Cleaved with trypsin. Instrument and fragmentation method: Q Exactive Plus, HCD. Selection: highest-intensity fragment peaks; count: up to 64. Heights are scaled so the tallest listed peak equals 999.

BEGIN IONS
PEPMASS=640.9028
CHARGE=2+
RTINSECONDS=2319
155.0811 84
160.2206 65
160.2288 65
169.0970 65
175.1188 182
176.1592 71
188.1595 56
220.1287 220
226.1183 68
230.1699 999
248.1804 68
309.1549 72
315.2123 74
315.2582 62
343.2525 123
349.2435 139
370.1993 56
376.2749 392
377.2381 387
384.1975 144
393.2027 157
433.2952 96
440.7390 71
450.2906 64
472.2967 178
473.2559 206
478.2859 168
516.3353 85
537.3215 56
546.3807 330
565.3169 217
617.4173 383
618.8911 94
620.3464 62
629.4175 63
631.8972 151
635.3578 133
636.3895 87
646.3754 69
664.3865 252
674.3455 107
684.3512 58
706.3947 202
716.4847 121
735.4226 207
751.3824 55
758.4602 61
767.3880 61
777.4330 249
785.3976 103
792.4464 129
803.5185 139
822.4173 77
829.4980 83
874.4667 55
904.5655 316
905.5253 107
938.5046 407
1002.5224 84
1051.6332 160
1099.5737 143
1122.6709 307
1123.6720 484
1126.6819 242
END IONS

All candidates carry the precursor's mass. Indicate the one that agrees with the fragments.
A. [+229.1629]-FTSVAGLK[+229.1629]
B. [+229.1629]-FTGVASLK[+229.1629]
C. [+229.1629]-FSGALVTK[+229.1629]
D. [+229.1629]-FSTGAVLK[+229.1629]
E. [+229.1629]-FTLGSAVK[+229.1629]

A
Count the b and y ions that match: 13 for A, 7 for B, 4 for C, 7 for D and 8 for E.

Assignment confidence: 0.99
Ion assignments: 230.1699 (cleaved tag); 349.2435 (a(1)); 376.2749 (y(1)); 377.2381 (b(1)); 450.2906 (a(2)); 478.2859 (b(2)); 537.3215 (a(3)); 546.3807 (y(3)); 565.3169 (b(3)); 617.4173 (y(4)); 631.8972 (precursor-H2O++); 636.3895 (a(4)); 646.3754 (b(4)-H2O); 664.3865 (b(4)); 716.4847 (y(5)); 735.4226 (b(5)); 792.4464 (b(6)); 803.5185 (y(6)); 904.5655 (y(7)); 905.5253 (b(7))